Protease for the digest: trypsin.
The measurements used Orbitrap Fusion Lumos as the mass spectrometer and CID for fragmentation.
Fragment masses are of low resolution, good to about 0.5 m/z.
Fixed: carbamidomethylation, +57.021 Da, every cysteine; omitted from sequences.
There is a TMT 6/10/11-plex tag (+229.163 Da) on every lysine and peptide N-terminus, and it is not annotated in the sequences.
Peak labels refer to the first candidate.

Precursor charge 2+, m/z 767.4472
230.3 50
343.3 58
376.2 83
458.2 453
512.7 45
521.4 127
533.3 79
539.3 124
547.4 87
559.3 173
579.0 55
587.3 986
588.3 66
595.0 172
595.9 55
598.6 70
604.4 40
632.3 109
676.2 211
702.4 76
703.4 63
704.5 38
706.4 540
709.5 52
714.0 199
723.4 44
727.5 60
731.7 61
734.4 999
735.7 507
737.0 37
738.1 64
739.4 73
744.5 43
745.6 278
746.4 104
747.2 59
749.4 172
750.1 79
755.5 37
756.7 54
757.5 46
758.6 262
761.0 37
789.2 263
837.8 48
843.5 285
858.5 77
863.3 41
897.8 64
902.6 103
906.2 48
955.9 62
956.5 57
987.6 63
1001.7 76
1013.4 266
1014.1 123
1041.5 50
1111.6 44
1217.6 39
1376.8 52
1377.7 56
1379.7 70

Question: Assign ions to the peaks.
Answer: 745.6 b5+, 789.2 y5+, 758.6 p-H2O++, 676.2 y4+, 632.3 b4+, 902.6 y6+, 547.4 y3+, 376.2 y1+ or a2+, 533.3 b3+, 858.5 b6+, 1001.7 y7+, 987.6 b7+, 727.5 b5-H2O+, 604.4 a4+, 1217.6 y9+

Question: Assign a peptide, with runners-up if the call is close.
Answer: SSEVILENGK, 99%

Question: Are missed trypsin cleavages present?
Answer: No, none.

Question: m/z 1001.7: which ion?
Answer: The peak at m/z 1001.7 comes from y7+, that is, the last 7 residues (VILENGK), charge 1+.

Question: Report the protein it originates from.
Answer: Integrin beta-1 (ITGB1, P05556), residues 379 to 388.

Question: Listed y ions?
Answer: y3, y4, y5, y6, y7 and y9.